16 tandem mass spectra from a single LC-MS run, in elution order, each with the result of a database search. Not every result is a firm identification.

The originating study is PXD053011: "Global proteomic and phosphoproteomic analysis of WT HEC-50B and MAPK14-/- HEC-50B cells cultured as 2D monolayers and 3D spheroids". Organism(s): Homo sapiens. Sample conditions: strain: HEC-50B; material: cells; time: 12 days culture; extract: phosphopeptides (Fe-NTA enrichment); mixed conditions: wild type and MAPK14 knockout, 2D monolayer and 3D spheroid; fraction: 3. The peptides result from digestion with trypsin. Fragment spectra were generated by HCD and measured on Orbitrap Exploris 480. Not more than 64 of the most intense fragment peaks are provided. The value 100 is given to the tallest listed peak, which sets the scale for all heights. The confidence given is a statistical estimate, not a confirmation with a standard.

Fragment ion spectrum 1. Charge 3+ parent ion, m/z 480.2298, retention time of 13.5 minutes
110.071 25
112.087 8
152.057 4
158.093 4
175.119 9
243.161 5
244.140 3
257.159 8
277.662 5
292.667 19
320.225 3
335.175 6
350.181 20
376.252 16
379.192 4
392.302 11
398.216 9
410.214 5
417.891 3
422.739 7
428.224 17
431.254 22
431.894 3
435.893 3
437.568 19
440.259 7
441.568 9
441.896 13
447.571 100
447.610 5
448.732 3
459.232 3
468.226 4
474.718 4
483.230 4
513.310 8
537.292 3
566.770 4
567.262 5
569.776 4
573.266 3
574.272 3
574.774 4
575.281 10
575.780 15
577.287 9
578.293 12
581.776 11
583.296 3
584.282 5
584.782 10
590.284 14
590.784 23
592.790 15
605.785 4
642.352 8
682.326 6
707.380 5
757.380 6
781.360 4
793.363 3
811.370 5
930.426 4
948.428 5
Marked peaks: 175.119 -> y1 | 376.252 -> b1 | 513.310 -> b2 | 257.159 -> b2²⁺ | 642.352 -> b3 | 757.380 -> b4 | 379.192 -> b4²⁺ | 158.093 -> y1-NH3 | 244.140 -> y2-H3PO4 | 428.224 -> y4-H3PO4 | 292.667 -> y5-H3PO4²⁺ | 350.181 -> y6-H3PO4²⁺ | 483.230 -> y8-H3PO4²⁺ | 448.732 -> b5-NH3²⁺ | 447.571 -> precursor-H3PO4³⁺ | 110.071 -> imm(H) | 112.087 -> imm(R-NH3)
Peptide matches:
1) [+304.2071]-AHEDRPSS[+79.9663]R (more likely than not, 80%)
2) [+304.2071]-AHEDRPS[+79.9663]SR (less likely, 15%)
Taxon: Homo sapiens

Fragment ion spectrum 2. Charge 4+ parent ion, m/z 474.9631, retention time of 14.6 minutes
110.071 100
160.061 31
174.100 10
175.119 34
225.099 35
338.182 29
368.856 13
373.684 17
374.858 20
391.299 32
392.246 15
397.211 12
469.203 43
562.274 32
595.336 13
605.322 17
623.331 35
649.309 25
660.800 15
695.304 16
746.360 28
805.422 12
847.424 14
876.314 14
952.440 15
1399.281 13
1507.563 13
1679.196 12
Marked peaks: 175.119 -> y1 | 338.182 -> y2 | 562.274 -> y4 | 649.309 -> y5 | 746.360 -> y6 | 373.684 -> y6²⁺ | 392.246 -> b1 | 623.331 -> b4 | 847.424 -> b6 | 952.440 -> y8-H3PO4 | 660.800 -> y12-H3PO4²⁺ | 605.322 -> b4-H2O | 595.336 -> a4 | 225.099 -> internal SH | 110.071 -> imm(H)
Peptide matches:
1) [+304.2071]-SSGSHSHS[+79.9663]PSSHYR (almost certain, 99%)
Calculated mass: 1895.8236 Da | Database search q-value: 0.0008 | Taxon: Homo sapiens

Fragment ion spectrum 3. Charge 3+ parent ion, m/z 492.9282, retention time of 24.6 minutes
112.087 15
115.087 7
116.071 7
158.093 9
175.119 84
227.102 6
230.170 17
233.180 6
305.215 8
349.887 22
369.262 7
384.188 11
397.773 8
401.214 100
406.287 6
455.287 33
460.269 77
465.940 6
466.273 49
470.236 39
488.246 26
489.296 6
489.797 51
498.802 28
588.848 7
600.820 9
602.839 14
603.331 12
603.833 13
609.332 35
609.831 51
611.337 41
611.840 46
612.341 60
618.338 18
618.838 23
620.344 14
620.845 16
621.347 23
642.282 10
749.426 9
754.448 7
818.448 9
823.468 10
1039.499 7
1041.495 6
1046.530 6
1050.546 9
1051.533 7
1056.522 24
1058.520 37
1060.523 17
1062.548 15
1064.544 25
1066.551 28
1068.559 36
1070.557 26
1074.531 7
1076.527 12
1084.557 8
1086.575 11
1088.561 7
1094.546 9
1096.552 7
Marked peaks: 175.119 -> y1 | 401.214 -> y3 | 369.262 -> b1²⁺ | 397.773 -> b2²⁺ | 455.287 -> b3²⁺ | 158.093 -> y1-NH3 | 384.188 -> y3-NH3 | 470.236 -> y4-H3PO4 | 642.282 -> y6-H3PO4 | 489.797 -> b4-H3PO4²⁺ | 602.839 -> b6-H3PO4²⁺ | 460.269 -> precursor-H3PO4³⁺ | 112.087 -> imm(R-NH3) | 305.215 -> tag ion
Peptide matches:
1) [+304.2071]-K[+304.2071]GDS[+79.9663]PER (almost certain, 99%)
Calculated mass: 1475.7631 Da | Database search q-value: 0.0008 | Taxon: Homo sapiens

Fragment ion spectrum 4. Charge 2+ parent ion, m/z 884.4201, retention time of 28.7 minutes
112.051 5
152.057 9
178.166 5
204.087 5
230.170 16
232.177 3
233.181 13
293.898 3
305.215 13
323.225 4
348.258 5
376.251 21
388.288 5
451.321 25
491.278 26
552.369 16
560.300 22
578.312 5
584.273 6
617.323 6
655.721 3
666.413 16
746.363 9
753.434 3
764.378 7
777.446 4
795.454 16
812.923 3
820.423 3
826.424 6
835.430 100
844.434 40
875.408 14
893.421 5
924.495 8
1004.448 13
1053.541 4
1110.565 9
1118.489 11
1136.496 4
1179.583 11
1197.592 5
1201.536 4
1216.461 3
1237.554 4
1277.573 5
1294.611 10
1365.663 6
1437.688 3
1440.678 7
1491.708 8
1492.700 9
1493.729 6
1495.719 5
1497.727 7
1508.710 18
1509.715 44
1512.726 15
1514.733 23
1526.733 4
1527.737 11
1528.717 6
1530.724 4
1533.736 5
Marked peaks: 451.321 -> y1 | 552.369 -> y2 | 666.413 -> y3 | 795.454 -> y4 | 924.495 -> y5 | 1053.541 -> y6 | 1110.565 -> y7 | 1277.573 -> y8 | 376.251 -> b1 | 491.278 -> b2 | 1216.461 -> b8 | 777.446 -> y4-H2O | 1179.583 -> y8-H3PO4 | 1294.611 -> y9-H3PO4 | 560.300 -> b3-H3PO4 | 617.323 -> b4-H3PO4 | 746.363 -> b5-H3PO4 | 1004.448 -> b7-H3PO4 | 1118.489 -> b8-H3PO4 | 348.258 -> a1 | 835.430 -> precursor-H3PO4²⁺ | 875.408 -> precursor-H2O²⁺ | 305.215 -> tag ion
Peptide matches:
1) [+304.2071]-ADS[+79.9663]GEEENTK[+304.2071] (almost certain, 99%)
Calculated mass: 1766.8221 Da | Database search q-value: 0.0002 | Taxon: Homo sapiens

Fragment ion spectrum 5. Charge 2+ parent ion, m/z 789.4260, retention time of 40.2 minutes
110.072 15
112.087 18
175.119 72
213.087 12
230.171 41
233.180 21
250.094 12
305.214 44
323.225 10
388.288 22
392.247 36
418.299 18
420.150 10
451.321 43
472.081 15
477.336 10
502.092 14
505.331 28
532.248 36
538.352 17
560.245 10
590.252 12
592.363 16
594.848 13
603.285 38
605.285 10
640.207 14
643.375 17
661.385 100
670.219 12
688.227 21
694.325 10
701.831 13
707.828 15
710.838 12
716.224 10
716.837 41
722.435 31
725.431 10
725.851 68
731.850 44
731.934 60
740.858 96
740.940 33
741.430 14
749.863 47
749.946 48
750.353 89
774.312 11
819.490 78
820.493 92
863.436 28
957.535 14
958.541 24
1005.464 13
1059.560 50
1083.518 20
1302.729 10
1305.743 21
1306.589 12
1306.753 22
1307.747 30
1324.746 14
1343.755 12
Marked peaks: 451.321 -> y1 | 538.352 -> y2 | 722.435 -> y4 | 819.490 -> y5 | 392.247 -> b1 | 505.331 -> b2 | 592.363 -> b3 | 661.385 -> b4-H3PO4 | 477.336 -> a2 | 305.214 -> tag ion
Peptide matches:
1) [+304.2071]-SLSS[+79.9663]PPSSK[+304.2071] (almost certain, 99%)
Calculated mass: 1576.8359 Da | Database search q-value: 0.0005 | Taxon: Homo sapiens

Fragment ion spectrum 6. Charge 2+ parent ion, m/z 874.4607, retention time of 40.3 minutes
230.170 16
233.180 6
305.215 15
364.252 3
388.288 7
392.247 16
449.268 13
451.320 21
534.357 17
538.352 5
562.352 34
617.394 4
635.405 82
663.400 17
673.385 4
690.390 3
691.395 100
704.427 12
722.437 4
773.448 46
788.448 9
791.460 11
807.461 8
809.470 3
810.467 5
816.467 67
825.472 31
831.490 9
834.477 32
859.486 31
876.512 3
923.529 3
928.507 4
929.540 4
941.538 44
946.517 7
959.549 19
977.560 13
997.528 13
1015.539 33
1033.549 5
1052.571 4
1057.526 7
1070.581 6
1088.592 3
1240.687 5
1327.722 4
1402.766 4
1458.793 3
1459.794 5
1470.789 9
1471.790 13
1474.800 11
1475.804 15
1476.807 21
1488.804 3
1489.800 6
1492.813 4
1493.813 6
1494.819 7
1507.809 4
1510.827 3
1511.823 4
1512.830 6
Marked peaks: 451.320 -> y1 | 538.352 -> y2 | 635.405 -> y3 | 1057.526 -> y7 | 392.247 -> b1 | 449.268 -> b2 | 562.352 -> b3 | 691.395 -> b4 | 788.448 -> b5 | 859.486 -> b6 | 946.517 -> b7 | 617.394 -> y3-H2O | 704.427 -> y4-H3PO4 | 791.460 -> y5-H3PO4 | 959.549 -> y7-H3PO4 | 1088.592 -> y8-H3PO4 | 673.385 -> b4-H2O | 928.507 -> b7-H2O | 1015.539 -> b8-H3PO4 | 364.252 -> a1 | 534.357 -> a3 | 663.400 -> a4 | 831.490 -> a6 | 825.472 -> precursor-H3PO4²⁺ | 305.215 -> tag ion
Peptide matches:
1) [+304.2071]-SGLEPASS[+79.9663]PSK[+304.2071] (highly likely, 90%)
2) [+304.2071]-SGLEPAS[+79.9663]SPSK[+304.2071] (less likely, 10%)
Calculated mass: 1746.9050 Da | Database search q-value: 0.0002 | Taxon: Homo sapiens

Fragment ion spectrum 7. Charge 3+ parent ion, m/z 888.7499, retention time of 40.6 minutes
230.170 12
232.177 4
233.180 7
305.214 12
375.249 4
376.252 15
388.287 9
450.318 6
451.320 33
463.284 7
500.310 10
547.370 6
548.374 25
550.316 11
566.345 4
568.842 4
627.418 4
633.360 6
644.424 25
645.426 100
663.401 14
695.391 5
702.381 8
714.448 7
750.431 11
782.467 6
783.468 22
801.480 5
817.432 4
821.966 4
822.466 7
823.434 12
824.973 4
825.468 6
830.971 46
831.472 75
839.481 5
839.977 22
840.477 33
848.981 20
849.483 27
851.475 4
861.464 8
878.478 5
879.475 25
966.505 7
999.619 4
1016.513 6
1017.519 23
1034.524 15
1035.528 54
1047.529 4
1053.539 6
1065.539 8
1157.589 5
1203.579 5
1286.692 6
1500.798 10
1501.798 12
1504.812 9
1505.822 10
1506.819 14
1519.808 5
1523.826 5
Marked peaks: 451.320 -> y1 | 566.345 -> y2 | 695.391 -> y3 | 1065.539 -> y7 | 999.619 -> b3 | 500.310 -> b3²⁺ | 568.842 -> b4²⁺ | 633.360 -> b5²⁺ | 1047.529 -> y7-H2O | 305.214 -> tag ion
Peptide matches:
1) [+304.2071]-K[+304.2071]FDHES[+79.9663]S[+79.9663]PGTDEDK[+304.2071] (highly likely, 85%)
Calculated mass: 2663.2339 Da | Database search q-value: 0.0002 | Taxon: Homo sapiens

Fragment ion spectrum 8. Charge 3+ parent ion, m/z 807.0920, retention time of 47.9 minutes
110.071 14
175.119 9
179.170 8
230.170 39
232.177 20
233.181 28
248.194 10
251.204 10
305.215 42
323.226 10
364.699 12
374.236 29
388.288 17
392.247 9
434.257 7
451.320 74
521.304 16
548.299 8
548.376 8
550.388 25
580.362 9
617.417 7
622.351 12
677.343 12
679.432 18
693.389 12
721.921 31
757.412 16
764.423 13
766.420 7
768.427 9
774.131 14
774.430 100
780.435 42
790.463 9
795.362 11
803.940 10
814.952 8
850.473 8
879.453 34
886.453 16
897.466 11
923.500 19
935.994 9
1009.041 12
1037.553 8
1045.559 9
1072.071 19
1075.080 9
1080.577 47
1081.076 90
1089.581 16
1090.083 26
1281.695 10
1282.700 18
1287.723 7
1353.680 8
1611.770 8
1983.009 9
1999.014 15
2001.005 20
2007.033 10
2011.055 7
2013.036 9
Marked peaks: 451.320 -> y1 | 550.388 -> y2 | 679.432 -> y3 | 923.500 -> y5 | 721.921 -> y7²⁺ | 814.952 -> y9²⁺ | 850.473 -> y10²⁺ | 392.247 -> b1 | 790.463 -> y4-H2O | 521.304 -> b2-H2O | 622.351 -> b3-H3PO4 | 693.389 -> b4-H3PO4 | 764.423 -> b5-H3PO4 | 879.453 -> b6-H3PO4 | 757.412 -> b9-H3PO4²⁺ | 886.453 -> b11-H3PO4²⁺ | 935.994 -> b12-H3PO4²⁺ | 774.430 -> precursor-H3PO4³⁺ | 305.215 -> tag ion
Peptide matches:
1) [+304.2071]-SFT[+79.9663]AADSK[+304.2071]DEEVK[+304.2071] (about even, 60%)
2) [+304.2071]-S[+79.9663]FTAADSK[+304.2071]DEEVK[+304.2071] (less likely, 35%)
Taxon: Homo sapiens

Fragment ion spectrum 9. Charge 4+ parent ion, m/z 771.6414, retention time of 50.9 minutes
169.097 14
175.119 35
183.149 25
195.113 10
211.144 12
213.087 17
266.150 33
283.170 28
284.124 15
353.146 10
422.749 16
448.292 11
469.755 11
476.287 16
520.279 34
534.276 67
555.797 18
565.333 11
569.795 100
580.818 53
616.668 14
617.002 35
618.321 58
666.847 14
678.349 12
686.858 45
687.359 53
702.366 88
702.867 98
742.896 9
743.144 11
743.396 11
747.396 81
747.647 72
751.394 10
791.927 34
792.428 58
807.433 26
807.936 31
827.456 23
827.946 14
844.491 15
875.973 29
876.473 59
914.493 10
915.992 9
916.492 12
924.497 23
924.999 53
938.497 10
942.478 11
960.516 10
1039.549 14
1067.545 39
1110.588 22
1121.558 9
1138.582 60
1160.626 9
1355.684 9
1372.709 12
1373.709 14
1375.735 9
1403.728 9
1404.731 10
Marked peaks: 175.119 -> y1 | 565.333 -> y4 | 283.170 -> y4²⁺ | 938.497 -> b5 | 469.755 -> b5²⁺ | 1067.545 -> b6 | 534.276 -> b6²⁺ | 1138.582 -> b7 | 569.795 -> b7²⁺ | 618.321 -> b8²⁺ | 666.847 -> b9²⁺ | 1403.728 -> b10 | 702.366 -> b10²⁺ | 807.433 -> b12²⁺ | 844.491 -> y7-H3PO4 | 422.749 -> y7-H3PO4²⁺ | 1160.626 -> y11-H3PO4 | 580.818 -> y11-H3PO4²⁺ | 1372.709 -> y13-H3PO4 | 686.858 -> y13-H3PO4²⁺ | 743.396 -> y14-H3PO4²⁺ | 791.927 -> y15-H3PO4²⁺ | 875.973 -> y17-H3PO4²⁺ | 924.497 -> y18-H3PO4²⁺ | 1121.558 -> b7-NH3 | 1039.549 -> a6 | 1110.588 -> a7 | 1375.735 -> a10 | 169.097 -> internal AP | 183.149 -> internal PL-CO | 195.113 -> internal PP | 211.144 -> internal PL | 213.087 -> internal PD | 266.150 -> internal APP | 284.124 -> internal PDA | 476.287 -> internal PPAPL | 687.359 -> y13-H3PO4²⁺ isotope | 702.867 -> b10²⁺ isotope | 792.428 -> y15-H3PO4²⁺ isotope | 807.936 -> b12²⁺ isotope | 876.473 -> y17-H3PO4²⁺ isotope | 1373.709 -> y13-H3PO4 isotope | 1404.731 -> b10 isotope
Peptide matches:
1) [+304.2071]-RDFTNEAPPAPLPDASASPLS[+79.9663]PHRR (highly likely, 90%)
Calculated mass: 3082.5310 Da | Taxon: Homo sapiens

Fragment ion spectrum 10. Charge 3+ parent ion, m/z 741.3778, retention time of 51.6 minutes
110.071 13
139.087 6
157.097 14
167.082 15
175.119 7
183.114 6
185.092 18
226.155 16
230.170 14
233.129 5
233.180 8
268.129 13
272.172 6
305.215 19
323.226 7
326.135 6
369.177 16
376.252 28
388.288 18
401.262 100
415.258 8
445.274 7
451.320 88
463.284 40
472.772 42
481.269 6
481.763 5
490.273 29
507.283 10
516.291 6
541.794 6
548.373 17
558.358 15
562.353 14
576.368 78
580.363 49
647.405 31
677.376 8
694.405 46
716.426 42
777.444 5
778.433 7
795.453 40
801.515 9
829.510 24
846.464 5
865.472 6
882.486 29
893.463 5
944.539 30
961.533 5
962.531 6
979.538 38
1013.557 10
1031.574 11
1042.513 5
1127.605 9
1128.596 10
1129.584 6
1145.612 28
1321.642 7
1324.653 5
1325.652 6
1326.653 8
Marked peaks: 451.320 -> y1 | 580.363 -> y2 | 694.405 -> y3 | 795.453 -> y4 | 882.486 -> y5 | 979.538 -> y6 | 490.273 -> y6²⁺ | 376.252 -> b1 | 463.284 -> b2 | 576.368 -> b3 | 647.405 -> b4 | 1042.513 -> b7 | 562.353 -> y2-H2O | 677.376 -> y3-NH3 | 777.444 -> y4-H2O | 778.433 -> y4-NH3 | 961.533 -> y6-H2O | 481.269 -> y6-H2O²⁺ | 481.763 -> y6-NH3²⁺ | 445.274 -> b2-H2O | 558.358 -> b3-H2O | 716.426 -> b5-H3PO4 | 829.510 -> b6-H3PO4 | 944.539 -> b7-H3PO4 | 1031.574 -> b8-H3PO4 | 1145.612 -> b9-H3PO4 | 548.373 -> a3 | 157.097 -> internal PS-CO | 167.082 -> internal PS-H2O | 185.092 -> internal PS | 305.215 -> tag ion | 962.531 -> y6-H2O isotope
Peptide matches:
1) [+304.2071]-ASLAS[+79.9663]LDSNPSTNEK[+304.2071] (almost certain, 99%)
Calculated mass: 2221.1125 Da | Taxon: Homo sapiens

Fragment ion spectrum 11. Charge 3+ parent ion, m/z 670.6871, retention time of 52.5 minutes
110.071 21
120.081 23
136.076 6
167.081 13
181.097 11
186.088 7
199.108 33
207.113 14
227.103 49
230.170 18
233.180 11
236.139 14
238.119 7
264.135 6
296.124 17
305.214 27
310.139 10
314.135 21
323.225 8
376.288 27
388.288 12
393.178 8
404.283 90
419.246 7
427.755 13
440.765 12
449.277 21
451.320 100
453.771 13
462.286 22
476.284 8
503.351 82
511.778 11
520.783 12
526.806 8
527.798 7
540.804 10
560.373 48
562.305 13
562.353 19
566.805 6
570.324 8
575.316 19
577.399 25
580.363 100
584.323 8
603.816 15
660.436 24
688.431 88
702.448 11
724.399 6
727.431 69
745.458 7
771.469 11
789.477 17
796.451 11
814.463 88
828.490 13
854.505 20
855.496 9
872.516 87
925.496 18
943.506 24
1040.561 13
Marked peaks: 451.320 -> y1 | 580.363 -> y2 | 727.431 -> y3 | 814.463 -> y4 | 943.506 -> y5 | 1040.561 -> y6 | 520.783 -> y6²⁺ | 404.283 -> b1 | 503.351 -> b2 | 560.373 -> b3 | 688.431 -> b4 | 789.477 -> b5 | 562.353 -> y2-H2O | 796.451 -> y4-H2O | 925.496 -> y5-H2O | 511.778 -> y6-H2O²⁺ | 562.305 -> y7-H3PO4²⁺ | 771.469 -> b5-H2O | 872.516 -> b6-H3PO4 | 376.288 -> a1 | 660.436 -> a4 | 186.088 -> internal GQ | 199.108 -> internal PE-CO | 227.103 -> internal PE | 296.124 -> internal PES-H2O | 314.135 -> internal PES | 120.081 -> imm(F) | 305.214 -> tag ion
Peptide matches:
1) [+304.2071]-VVGQTT[+79.9663]PESFEK[+304.2071] (almost certain, 98%)
Calculated mass: 2009.0368 Da | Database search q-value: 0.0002 | Taxon: Homo sapiens

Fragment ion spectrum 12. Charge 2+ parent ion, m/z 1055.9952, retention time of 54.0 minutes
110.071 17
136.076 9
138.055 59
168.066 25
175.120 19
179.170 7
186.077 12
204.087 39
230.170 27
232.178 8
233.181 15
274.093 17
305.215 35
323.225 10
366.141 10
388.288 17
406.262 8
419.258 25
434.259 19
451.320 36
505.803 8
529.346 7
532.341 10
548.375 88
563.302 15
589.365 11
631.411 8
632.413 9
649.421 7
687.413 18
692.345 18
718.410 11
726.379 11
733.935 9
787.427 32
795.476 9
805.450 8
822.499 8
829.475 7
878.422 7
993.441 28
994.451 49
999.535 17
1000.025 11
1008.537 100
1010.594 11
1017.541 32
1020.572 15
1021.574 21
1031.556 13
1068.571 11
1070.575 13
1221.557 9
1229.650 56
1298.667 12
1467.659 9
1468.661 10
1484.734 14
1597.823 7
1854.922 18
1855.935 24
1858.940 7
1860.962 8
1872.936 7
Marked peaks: 451.320 -> y1 | 548.375 -> y2 | 434.259 -> b1 | 563.302 -> b2 | 692.345 -> b3 | 878.422 -> b4 | 631.411 -> y3-H3PO4 | 1020.572 -> y6-H3PO4 | 406.262 -> a1 | 136.076 -> imm(Y) | 305.215 -> tag ion
Peptide matches:
1) [+304.2071]-EEEWDPEYT[+79.9663]PK[+304.2071] (almost certain, 98%)
Calculated mass: 2109.9793 Da

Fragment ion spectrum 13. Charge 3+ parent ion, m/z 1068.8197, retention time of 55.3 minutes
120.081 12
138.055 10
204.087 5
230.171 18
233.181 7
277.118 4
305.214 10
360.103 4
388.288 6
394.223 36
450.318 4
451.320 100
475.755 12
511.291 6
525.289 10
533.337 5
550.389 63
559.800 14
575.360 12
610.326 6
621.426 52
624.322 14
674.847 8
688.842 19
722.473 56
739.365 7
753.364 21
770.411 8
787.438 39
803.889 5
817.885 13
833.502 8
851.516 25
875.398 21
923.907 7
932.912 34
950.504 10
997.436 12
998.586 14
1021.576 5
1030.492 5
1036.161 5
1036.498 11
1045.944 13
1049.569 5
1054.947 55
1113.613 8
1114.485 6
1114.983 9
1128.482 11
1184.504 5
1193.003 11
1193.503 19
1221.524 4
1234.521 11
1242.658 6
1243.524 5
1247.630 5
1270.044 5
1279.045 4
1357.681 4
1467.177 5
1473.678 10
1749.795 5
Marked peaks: 451.320 -> y1 | 550.389 -> y2 | 621.426 -> y3 | 722.473 -> y4 | 851.516 -> y5 | 998.586 -> y6 | 1113.613 -> y7 | 1242.658 -> y8 | 1357.681 -> y9 | 575.360 -> b2 | 787.438 -> b4 | 394.223 -> b4²⁺ | 950.504 -> b5 | 475.755 -> b5²⁺ | 1049.569 -> b6 | 525.289 -> b6²⁺ | 833.502 -> y5-H2O | 770.411 -> b4-NH3 | 559.800 -> b7-H3PO4²⁺ | 1247.630 -> b8-H3PO4 | 624.322 -> b8-H3PO4²⁺ | 688.842 -> b9-H3PO4²⁺ | 753.364 -> b10-H3PO4²⁺ | 817.885 -> b11-H3PO4²⁺ | 1749.795 -> b12-H3PO4 | 875.398 -> b12-H3PO4²⁺ | 932.912 -> b13-H3PO4²⁺ | 997.436 -> b14-H3PO4²⁺ | 1054.947 -> b15-H3PO4²⁺ | 1128.482 -> b16-H3PO4²⁺ | 1193.003 -> b17-H3PO4²⁺ | 1243.524 -> b18-H3PO4²⁺ | 1279.045 -> b19-H3PO4²⁺ | 1021.576 -> a6 | 1036.161 -> precursor-H3PO4³⁺ | 277.118 -> internal FE | 360.103 -> internal EDD | 120.081 -> imm(F) | 305.214 -> tag ion | 1036.498 -> precursor-H3PO4³⁺ isotope | 1193.503 -> b17-H3PO4²⁺ isotope
Peptide matches:
1) [+304.2071]-NRPDYVS[+79.9663]EEEEDDEDFETAVK[+304.2071] (almost certain, 99%)
Calculated mass: 3203.4317 Da | Taxon: Homo sapiens

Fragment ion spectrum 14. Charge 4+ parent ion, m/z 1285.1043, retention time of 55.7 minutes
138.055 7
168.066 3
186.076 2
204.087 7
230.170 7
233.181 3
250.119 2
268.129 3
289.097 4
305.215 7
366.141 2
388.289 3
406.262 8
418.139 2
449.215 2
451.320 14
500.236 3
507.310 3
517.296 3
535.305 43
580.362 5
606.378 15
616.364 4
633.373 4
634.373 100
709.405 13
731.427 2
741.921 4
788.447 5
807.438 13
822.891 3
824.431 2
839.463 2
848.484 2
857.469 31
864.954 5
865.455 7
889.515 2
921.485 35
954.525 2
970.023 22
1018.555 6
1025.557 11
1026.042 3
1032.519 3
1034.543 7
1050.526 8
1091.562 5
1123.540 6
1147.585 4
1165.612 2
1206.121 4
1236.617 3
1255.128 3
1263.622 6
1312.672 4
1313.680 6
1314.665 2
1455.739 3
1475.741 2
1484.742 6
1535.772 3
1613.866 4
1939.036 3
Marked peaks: 451.320 -> y1 | 580.362 -> y2 | 709.405 -> y3 | 824.431 -> y4 | 921.485 -> y5 | 1050.526 -> y6 | 741.921 -> y7²⁺ | 1613.866 -> y8 | 807.438 -> y8²⁺ | 864.954 -> y9²⁺ | 1939.036 -> y11 | 970.023 -> y11²⁺ | 1034.543 -> y12²⁺ | 1091.562 -> y13²⁺ | 1206.121 -> y15²⁺ | 1263.622 -> y16²⁺ | 1455.739 -> y20²⁺ | 406.262 -> b1 | 535.305 -> b2 | 634.373 -> b3 | 731.427 -> b4 | 788.447 -> b5 | 1123.540 -> b8 | 1032.519 -> y6-H2O | 1255.128 -> y16-NH3²⁺ | 1475.741 -> y21-NH3²⁺ | 517.296 -> b2-H2O | 616.364 -> b3-H2O | 857.469 -> b6-H3PO4 | 954.525 -> b7-H3PO4 | 1025.557 -> b8-H3PO4 | 1312.672 -> b11-H3PO4 | 507.310 -> a2 | 606.378 -> a3 | 289.097 -> internal C[+57.0215]Q | 418.139 -> internal C[+57.0215]QE | 500.236 -> internal PSTVD | 889.515 -> internal PLDMK[+304.2071] | 1018.555 -> internal PLDMK[+304.2071]E | 305.215 -> tag ion | 865.455 -> y9²⁺ isotope | 1313.680 -> b11-H3PO4 isotope
Peptide matches:
1) [+304.2071]-TEVPGS[+79.9663]PAGTEGNC[+57.0215]QEATGPSTVDTQNEPLDMK[+304.2071]EPDEEK[+304.2071] (almost certain, 99%)
Calculated mass: 5136.3886 Da | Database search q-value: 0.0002 | Taxon: Homo sapiens

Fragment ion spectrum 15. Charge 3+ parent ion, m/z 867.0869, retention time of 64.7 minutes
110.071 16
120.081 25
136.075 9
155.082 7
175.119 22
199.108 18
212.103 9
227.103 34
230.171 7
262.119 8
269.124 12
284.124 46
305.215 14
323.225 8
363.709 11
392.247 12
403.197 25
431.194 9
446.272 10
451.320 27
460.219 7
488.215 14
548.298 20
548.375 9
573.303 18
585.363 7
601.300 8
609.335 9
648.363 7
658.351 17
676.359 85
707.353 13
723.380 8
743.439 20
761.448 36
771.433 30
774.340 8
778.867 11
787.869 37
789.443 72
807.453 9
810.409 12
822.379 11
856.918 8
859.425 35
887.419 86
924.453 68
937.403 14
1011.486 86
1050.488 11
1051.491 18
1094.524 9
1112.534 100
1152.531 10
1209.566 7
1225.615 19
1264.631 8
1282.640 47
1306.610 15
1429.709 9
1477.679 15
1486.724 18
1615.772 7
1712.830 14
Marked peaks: 175.119 -> y1 | 446.272 -> y4 | 609.335 -> y5 | 723.380 -> y6 | 810.409 -> y7 | 924.453 -> y9 | 1011.486 -> y10 | 1112.534 -> y11 | 1225.615 -> y12 | 1282.640 -> y13 | 1429.709 -> y14 | 1486.724 -> y15 | 1615.772 -> y16 | 1712.830 -> y17 | 856.918 -> y17²⁺ | 392.247 -> b1 | 774.340 -> b4 | 887.419 -> b5 | 1094.524 -> y11-H2O | 1264.631 -> y13-H2O | 548.298 -> b3-H3PO4 | 676.359 -> b4-H3PO4 | 789.443 -> b5-H3PO4 | 1152.531 -> b8-H2O | 859.425 -> a5 | 199.108 -> internal PE-CO | 227.103 -> internal PE | 262.119 -> internal GFG | 284.124 -> internal PEG | 431.194 -> internal PEGF | 488.215 -> internal PEGFG | 601.300 -> internal PEGFGL | 120.081 -> imm(F) | 136.075 -> imm(Y) | 305.215 -> tag ion
Peptide matches:
1) [+304.2071]-SSS[+79.9663]QIPEGFGLTSGGSNYSLAR (about even, 60%)
2) [+304.2071]-SS[+79.9663]SQIPEGFGLTSGGSNYSLAR (about even, 40%)
Taxon: Homo sapiens

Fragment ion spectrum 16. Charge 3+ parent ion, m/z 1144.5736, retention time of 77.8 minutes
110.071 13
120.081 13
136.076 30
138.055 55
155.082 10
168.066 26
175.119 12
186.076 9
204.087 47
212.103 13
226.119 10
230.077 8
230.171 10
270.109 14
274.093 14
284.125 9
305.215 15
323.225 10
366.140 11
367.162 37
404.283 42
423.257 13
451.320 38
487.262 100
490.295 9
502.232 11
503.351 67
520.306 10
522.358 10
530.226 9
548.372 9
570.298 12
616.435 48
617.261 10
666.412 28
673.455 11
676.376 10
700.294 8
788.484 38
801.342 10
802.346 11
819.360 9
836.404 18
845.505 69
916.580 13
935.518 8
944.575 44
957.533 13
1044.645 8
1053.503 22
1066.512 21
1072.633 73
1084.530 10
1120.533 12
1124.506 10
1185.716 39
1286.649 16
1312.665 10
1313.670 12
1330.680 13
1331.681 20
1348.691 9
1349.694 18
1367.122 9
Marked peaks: 175.119 -> y1 | 487.262 -> y5 | 404.283 -> b1 | 503.351 -> b2 | 616.435 -> b3 | 673.455 -> b4 | 788.484 -> b5 | 845.505 -> b6 | 944.575 -> b7 | 1072.633 -> b8 | 1185.716 -> b9 | 570.298 -> y6-H3PO4 | 1330.680 -> y14-H3PO4 | 916.580 -> a7 | 155.082 -> internal PG | 212.103 -> internal PGG | 230.077 -> internal GDG | 270.109 -> internal PGD | 367.162 -> internal PPGD | 530.226 -> internal PPGDY | 617.261 -> internal PPGDYS | 120.081 -> imm(F) | 136.076 -> imm(Y) | 305.215 -> tag ion | 1331.681 -> y14-H3PO4 isotope
Peptide matches:
1) [+304.2071]-VVLGDGVQLPPGDYSTTPGGTLFSTT[+79.9663]PGGTR (more likely than not, 65%)
2) [+304.2071]-VVLGDGVQLPPGDYSTTPGGTLFS[+79.9663]TTPGGTR (less likely, 5%)
3) [+304.2071]-VVLGDGVQLPPGDYSTT[+79.9663]PGGTLFSTTPGGTR (less likely, 5%)